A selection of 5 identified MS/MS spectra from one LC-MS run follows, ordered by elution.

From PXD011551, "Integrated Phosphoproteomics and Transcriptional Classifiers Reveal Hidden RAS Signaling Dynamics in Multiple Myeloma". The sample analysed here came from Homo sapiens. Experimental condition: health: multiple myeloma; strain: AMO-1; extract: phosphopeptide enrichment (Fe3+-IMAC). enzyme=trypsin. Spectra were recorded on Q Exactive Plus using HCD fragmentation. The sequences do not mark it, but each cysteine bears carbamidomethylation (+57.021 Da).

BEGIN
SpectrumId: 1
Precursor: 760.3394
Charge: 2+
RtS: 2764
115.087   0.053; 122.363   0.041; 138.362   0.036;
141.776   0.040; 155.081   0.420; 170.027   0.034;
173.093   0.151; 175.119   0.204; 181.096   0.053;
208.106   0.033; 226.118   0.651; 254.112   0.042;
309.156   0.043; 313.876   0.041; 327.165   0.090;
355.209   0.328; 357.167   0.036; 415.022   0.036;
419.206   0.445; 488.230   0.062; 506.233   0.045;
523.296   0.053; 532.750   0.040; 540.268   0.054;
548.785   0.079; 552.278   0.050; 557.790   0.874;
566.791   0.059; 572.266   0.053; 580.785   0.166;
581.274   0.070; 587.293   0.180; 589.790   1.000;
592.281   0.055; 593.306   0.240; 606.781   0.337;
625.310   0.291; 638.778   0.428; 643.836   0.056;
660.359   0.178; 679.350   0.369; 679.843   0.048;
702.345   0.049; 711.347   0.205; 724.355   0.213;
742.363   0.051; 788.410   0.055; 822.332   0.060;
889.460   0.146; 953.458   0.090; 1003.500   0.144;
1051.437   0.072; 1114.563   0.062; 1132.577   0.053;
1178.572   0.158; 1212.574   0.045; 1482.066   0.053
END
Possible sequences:
1) ATAPQTQHVS[Phospho]PM[Oxidation]R (prob. 99%)
Molecular formula: C59H99N20O23PS; Organism: Homo sapiens
Fragment matches:
589.79: y10-H3PO4 2+
226.12: b3-H2O
419.21: y3
638.78: y10 2+
155.08: b2-H2O
606.78: y10-CH4SO 2+
355.21: y3-CH4SO
625.31: y11-H3PO4 2+
724.36: y6-H3PO4
711.35: parent-H3PO4 2+
175.12: y1
587.29: y5-H3PO4
1178.57: y10-H3PO4
173.09: b2
1003.50: b10-H3PO4
953.46: y8-H3PO4
327.17: int PQT
1051.44: y8
488.23: y4-H3PO4
822.33: y6
592.28: int PQTQH
552.28: b6-H2O
309.16: int PQT-H2O

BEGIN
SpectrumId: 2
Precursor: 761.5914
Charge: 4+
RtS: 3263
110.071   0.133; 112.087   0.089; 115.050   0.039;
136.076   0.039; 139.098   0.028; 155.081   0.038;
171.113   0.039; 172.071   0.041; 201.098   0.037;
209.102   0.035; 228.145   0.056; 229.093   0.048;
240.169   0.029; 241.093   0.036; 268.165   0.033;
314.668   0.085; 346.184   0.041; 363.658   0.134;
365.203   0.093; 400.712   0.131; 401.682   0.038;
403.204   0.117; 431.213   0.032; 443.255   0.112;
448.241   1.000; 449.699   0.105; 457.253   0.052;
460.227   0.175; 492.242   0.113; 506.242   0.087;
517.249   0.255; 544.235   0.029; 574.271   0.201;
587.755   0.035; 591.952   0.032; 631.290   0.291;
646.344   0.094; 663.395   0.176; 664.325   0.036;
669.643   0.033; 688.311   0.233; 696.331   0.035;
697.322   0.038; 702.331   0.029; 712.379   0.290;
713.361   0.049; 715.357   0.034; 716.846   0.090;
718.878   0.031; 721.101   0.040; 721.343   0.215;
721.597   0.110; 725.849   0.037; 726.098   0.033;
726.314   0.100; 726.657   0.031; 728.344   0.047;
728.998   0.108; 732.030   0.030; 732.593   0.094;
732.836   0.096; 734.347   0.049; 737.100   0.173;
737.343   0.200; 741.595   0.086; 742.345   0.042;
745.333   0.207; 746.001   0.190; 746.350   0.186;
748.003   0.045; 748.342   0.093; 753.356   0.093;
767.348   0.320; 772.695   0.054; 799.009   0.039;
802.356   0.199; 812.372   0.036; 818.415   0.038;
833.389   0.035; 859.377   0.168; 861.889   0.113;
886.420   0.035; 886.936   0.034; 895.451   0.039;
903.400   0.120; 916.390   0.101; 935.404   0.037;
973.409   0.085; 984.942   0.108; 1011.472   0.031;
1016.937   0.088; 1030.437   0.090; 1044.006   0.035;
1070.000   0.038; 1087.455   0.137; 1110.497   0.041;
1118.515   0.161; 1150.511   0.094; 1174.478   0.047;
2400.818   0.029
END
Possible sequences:
1) RAHT[Phospho]PTPGIYM[Oxidation]GRPTHSGGGGGGGGGGGGGGGGR (prob. 90%)
2) RAHTPT[Phospho]PGIYM[Oxidation]GRPTHSGGGGGGGGGGGGGGGGR (prob. 10%)
The site of the modification is ambiguous.
Molecular formula: C119H188N47O44PS; Organism: Homo sapiens
Fragment matches (first sequence):
448.24: b4-H3PO4
767.35: y28 3+
631.29: y9
517.25: y7
688.31: y10
745.33: y11
574.27: y8
802.36: y12
460.23: y6
737.10: parent-H3PO4 4+
859.38: y13
1118.52: y28-CH4SO 2+
1087.46: y17
363.66: b6-H2O 2+
110.07: Imm-H
400.71: b8-H3PO4 2+
403.20: y5
861.89: y23 2+
729.00: b21 3+
984.94: y25-CH4SO 2+
449.70: b8 2+
916.39: y14
726.31: b6-H2O
646.34: b6-H3PO4
1150.51: y28 2+
365.20: b3
748.34: b22 3+ 13C
1030.44: y16
112.09: Imm-R-NH3
1016.94: y25 2+
506.24: b9 2+
973.41: y15
228.15: b2
457.25: b9-H3PO4 2+
229.09: int GGGG
1174.48: y18
748.00: b22 3+
172.07: int GGG
346.18: y4
115.05: int GG
171.11: int GI
136.08: Imm-Y
401.68: y12 2+
155.08: int PG
935.40: y24 2+
1044.01: b21-H3PO4 2+
833.39: y22 2+
209.10: int AH
587.76: y18 2+
268.17: int PGI
1011.47: b9
544.24: y17 2+

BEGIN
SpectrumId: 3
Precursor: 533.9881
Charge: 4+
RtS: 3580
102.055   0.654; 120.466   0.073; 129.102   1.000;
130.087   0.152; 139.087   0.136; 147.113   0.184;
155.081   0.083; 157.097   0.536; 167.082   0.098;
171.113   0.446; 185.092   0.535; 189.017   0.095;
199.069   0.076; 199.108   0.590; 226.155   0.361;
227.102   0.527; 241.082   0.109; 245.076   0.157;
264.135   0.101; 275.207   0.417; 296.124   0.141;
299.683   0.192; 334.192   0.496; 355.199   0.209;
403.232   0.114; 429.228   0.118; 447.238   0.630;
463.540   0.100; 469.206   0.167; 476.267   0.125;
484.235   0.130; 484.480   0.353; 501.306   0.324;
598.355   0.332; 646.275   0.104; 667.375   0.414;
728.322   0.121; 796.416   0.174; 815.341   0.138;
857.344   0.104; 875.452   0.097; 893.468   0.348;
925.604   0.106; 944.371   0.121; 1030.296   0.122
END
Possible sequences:
1) TPSPKEEDEEPES[Phospho]PPEKK (prob. 90%)
Molecular formula: C87H138N21O39P; Organism: Homo sapiens
Fragment matches:
129.10: y1-H2O
102.06: Imm-E
447.24: y8-H3PO4 2+
199.11: b2
157.10: int PS-CO
185.09: int PS
227.10: int EP
334.19: y6-H3PO4 2+
171.11: a2
275.21: y2
667.38: y6-H3PO4
226.16: int PK
893.47: y8-H3PO4
598.36: y5
501.31: y4
355.20: int PKE
299.68: y5 2+
147.11: y1
796.42: y7-H3PO4
245.08: int ED
130.09: y1-NH3
167.08: int PS-H2O

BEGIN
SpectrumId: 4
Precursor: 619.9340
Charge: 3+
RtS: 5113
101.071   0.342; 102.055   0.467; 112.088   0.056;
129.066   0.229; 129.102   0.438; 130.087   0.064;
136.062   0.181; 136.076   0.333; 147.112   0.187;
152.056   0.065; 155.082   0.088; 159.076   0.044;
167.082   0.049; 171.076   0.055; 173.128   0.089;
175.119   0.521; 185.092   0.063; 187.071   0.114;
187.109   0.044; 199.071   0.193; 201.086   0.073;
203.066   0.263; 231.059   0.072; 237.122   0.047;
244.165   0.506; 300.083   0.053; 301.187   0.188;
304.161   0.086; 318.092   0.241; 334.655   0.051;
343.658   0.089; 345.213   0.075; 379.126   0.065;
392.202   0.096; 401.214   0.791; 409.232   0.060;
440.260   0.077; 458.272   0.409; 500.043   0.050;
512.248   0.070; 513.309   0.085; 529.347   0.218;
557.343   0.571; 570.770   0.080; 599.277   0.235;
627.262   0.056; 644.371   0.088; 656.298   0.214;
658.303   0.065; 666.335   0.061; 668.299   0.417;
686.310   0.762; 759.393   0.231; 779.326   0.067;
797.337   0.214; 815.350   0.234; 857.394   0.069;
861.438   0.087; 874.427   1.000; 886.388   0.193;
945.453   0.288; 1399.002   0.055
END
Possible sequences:
1) RSLTVSDDAESS[Phospho]EPER (prob. 90%)
2) RSLTVSDDAES[Phospho]SEPER (prob. 5%)
The site of the modification is ambiguous.
Molecular formula: C70H117N22O35P; Organism: Homo sapiens
Fragment matches (first sequence):
874.43: b8
401.21: y3
686.31: y6-H3PO4
557.34: b5
175.12: y1
102.06: Imm-E
458.27: b4
945.45: b9
203.07: int SD
318.09: int SDD
599.28: y5-H3PO4
815.35: y7-H3PO4
759.39: b7
529.35: a5
886.39: y8-H3PO4
187.07: int DA
343.66: y6-H3PO4 2+
644.37: b6
304.16: y2
440.26: b4-H2O
201.09: int AE
231.06: int DD
512.25: y4-H2O
857.39: b8-NH3
112.09: Imm-R-NH3
300.08: int SDD-H2O
187.11: int VS
159.08: int DA-CO

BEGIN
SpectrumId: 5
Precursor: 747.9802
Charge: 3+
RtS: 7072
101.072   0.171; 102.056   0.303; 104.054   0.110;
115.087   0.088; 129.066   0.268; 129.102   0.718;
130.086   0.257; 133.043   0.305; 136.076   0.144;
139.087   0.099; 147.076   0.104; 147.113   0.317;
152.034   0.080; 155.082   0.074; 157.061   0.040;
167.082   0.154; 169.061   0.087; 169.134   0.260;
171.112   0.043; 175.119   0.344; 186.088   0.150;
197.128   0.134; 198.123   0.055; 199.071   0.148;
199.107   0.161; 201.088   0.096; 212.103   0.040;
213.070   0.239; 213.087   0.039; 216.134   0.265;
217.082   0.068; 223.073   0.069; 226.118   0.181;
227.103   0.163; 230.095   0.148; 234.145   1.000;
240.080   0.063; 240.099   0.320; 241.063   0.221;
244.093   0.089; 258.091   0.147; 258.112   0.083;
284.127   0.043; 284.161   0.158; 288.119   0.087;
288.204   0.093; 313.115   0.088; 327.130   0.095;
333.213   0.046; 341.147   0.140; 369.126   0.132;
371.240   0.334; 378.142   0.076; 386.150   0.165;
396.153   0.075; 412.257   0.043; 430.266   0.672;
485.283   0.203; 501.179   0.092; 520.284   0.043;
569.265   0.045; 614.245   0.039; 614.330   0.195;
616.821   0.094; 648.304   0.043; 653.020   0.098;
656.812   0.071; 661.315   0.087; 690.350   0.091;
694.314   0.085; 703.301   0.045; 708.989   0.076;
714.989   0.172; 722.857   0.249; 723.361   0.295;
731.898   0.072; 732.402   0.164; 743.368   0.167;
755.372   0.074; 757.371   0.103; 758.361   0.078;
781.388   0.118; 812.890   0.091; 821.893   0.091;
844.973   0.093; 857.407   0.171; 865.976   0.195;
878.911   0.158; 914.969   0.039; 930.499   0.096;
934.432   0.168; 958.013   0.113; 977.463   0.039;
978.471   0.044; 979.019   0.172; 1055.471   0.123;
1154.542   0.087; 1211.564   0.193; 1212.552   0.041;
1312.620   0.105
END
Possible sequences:
1) EQSSEAAETGVS[Phospho]ENEENPVR (prob. 99%)
Molecular formula: C85H137N26O43P; Organism: Homo sapiens
Fragment matches:
175.12: y1
371.24: y3
240.10: b2-H2O
102.06: a1
485.28: y4
614.33: y5
1211.56: y11-H3PO4
101.07: Imm-Q
857.41: y7
743.37: y6
1055.47: y9-H3PO4
1312.62: y12-H3PO4
327.13: b3-H2O
1154.54: y10-H3PO4
258.11: b2
656.81: y12-H3PO4 2+
703.30: b7
614.25: b6-H2O